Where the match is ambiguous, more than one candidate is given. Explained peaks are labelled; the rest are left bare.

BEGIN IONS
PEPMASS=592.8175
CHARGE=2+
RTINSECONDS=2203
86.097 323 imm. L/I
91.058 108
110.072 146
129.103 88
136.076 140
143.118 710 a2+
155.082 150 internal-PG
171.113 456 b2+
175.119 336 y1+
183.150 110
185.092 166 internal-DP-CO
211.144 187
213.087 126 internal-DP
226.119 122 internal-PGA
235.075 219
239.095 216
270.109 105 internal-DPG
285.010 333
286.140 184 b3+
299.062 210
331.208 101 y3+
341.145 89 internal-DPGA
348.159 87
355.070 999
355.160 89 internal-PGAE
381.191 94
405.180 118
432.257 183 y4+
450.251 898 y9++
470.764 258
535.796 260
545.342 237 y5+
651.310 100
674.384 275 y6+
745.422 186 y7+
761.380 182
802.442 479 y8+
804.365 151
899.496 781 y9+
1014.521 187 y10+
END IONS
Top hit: AVDPGAELTGVR (99%)
Modified residues: none
Monoisotopic mass: 1183.6197 Da
Explained intensity: 61%
Backbone bonds with an ion: 9 of 11
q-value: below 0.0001
From protein: Cyclic pyranopterin monophosphate synthase (moaC, Q0RC12)
Protein positions: 132-143
Taxon: Frankia alni

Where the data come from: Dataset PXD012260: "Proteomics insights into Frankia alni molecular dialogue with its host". Source organism: Frankia alni ACN14a. Experimental condition: strain: ACN14a. Proteins were digested with trypsin. MS/MS acquired on Q Exactive.